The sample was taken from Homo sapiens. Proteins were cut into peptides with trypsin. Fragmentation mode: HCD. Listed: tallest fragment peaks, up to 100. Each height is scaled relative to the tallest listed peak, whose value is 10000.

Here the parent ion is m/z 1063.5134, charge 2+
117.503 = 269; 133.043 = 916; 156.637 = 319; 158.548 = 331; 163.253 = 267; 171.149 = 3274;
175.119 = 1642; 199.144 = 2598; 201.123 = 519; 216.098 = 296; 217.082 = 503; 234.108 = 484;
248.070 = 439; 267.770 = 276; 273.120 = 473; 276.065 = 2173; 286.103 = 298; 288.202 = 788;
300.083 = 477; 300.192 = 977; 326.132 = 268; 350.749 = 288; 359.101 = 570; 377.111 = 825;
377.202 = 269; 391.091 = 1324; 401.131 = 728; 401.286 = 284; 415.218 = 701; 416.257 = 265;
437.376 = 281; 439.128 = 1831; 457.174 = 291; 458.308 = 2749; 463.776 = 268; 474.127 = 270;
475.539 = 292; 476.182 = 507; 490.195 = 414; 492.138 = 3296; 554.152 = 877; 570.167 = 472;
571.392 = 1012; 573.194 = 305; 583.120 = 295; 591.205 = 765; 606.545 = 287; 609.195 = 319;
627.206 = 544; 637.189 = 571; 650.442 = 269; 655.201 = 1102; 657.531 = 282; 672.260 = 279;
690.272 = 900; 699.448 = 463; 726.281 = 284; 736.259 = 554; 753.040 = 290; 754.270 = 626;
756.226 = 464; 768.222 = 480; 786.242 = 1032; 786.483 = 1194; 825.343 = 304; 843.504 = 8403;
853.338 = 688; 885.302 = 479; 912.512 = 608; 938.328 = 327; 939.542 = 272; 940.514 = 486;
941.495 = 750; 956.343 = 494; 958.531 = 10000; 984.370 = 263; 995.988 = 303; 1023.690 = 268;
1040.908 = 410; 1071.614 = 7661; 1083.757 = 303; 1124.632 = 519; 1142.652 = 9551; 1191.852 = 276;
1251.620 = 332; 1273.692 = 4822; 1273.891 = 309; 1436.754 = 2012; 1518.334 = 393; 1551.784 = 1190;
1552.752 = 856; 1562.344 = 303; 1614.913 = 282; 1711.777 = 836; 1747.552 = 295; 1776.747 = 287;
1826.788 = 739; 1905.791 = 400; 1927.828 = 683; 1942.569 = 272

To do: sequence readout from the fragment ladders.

The precursor is at m/z 1063.5134, its charge is 2+, and its neutral mass is 2125.012 Da.

For the y series, read from the C-terminus and start from water plus a proton (19.018):
y1 175.119: +156.101 = R
y2 288.202: +113.083 = L/I
y3 401.286: +113.084 = L/I
y4 458.308: +57.022 = G
y5 571.392: +113.084 = L/I
y6 699.448: +128.056 = Q
y7 786.483: +87.035 = S
y8 843.504: +57.021 = G
y9 958.531: +115.027 = perhaps D
y10 1071.614: +113.083 = L/I
y11 1142.652: +71.038 = A
y12 1273.692: +131.040 = M
y13 1436.754: +163.062 = Y
y14 1551.784: +115.030 = D
From the last y ion to the whole peptide (MH+): 574.24 = a stretch of undetermined residues

From a start of one proton (1.007), the b ions read from the N-terminal end:
b2 199.144: +198.137 = perhaps V + V
b3 300.192: +101.048 = T
b4 415.218: +115.026 = D
b6 690.272: +275.054 = possibly C(+57.02) + D (order not shown)
b7 853.338: +163.066 = Y
b8 984.370: +131.032 = M

Given the precursor mass, the b ion at 415.218 and the y ion at 1551.784 break bonds that are 160.02 apart: C(+57.02)

Sequence with mass gaps: [gap 198.137]TDC[Carbamidomethyl]DYMAL[gap 115.027]GSQLGLLR. Read L as L or I.

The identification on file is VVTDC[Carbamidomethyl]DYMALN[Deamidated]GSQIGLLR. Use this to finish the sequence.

VV accounts for the 198.137 gap (calc. 198.137).
N[Deamidated] accounts for the 115.027 gap (calc. 115.027).
Whole peptide: calculated 2125.018 Da, measured 2125.012.

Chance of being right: 0.99
What each peak is:
133.04  imm(C(cam))
171.15  a2
175.12  y1
199.14  b2
201.12  int(VT)
216.10  int(SQ)
217.08  int(TD)
248.07  int(DC[Carbamidomethyl]-CO)
273.12  int(GSQ)
276.07  int(DC[Carbamidomethyl])
288.20  y2
300.19  b3
359.10  int(TDC[Carbamidomethyl]-H2O)
377.11  int(TDC[Carbamidomethyl])
391.09  int(DC[Carbamidomethyl]D)
401.29  y3
415.22  b4
439.13  int(C[Carbamidomethyl]DY)
458.31  y4
476.18  int(VTDC[Carbamidomethyl])
492.14  int(TDC[Carbamidomethyl]D)
554.15  int(DC[Carbamidomethyl]DY)
570.17  int(C[Carbamidomethyl]DYM)
571.39  y5
672.26  b6-H2O
690.27  b6
699.45  y6
786.48  y7
825.34  a7
843.50  y8
853.34  b7
940.51  y9-H2O
958.53  y9
984.37  b8
1071.61  y10
1124.63  y11-H2O
1142.65  y11
1273.69  y12
1436.75  y13
1551.78  y14